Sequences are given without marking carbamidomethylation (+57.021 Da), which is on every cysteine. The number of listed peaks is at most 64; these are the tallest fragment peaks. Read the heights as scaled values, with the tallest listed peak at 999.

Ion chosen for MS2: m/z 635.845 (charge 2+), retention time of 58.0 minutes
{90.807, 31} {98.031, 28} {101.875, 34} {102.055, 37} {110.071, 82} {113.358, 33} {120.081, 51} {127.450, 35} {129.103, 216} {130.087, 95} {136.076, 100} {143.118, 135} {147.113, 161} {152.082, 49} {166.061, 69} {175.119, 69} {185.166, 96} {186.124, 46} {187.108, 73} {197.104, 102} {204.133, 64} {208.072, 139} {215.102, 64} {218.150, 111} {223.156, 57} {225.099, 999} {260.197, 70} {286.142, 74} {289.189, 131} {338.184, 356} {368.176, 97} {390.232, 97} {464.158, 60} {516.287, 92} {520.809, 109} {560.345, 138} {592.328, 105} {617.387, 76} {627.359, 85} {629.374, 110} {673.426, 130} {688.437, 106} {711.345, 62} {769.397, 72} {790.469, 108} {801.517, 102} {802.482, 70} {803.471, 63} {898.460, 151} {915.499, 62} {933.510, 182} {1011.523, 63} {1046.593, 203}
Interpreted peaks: 147.113 [y1+], 218.150 [y2+], 289.189 [y3+], 390.232 [y4+], 560.345 [y6+], 673.426 [y7+], 802.482 [y8+], 933.510 [y9+], 1046.593 [y10+], 592.328 [y11++], 225.099 [b2+], 338.184 [b3+], 711.345 [b6+], 129.103 [y1-H2O+], 130.087 [y1-NH3+], 915.499 [y9-H2O+], 197.104 [a2+], 102.055 [imm(E)], 110.071 [imm(H)]
Peptide candidates:
* SHLMELGLTAAK [99%]
Theoretical neutral mass: 1269.6751 Da
Matched intensity: 56%
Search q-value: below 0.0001
From protein: Serine/threonine-protein kinase SMG1 (SMG1, Q96Q15)
Residues: 1419-1430
Taxon: Homo sapiens
Order not shown by the fragments: G7-L8

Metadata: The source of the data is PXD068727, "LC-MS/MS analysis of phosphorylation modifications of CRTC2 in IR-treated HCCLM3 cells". Sampled organism(s): Homo sapiens. CRTC2 pull-down with Dynabeads from irradiated cells; reduction, alkylation, overnight trypsin digestion; EASY-nLC 1200 C18 nano-LC, 130 min gradient; Orbitrap Eclipse, data-dependent acquisition, MS1 60,000 and MS2 15,000 resolution. Sample details: strain: HCCLM3; material: cells; treatment: ionizing irradiation; extract: CRTC2 pull-down, tryptic digest. Protease for the digest: trypsin. Which instrument and fragmentation? Orbitrap Eclipse and HCD.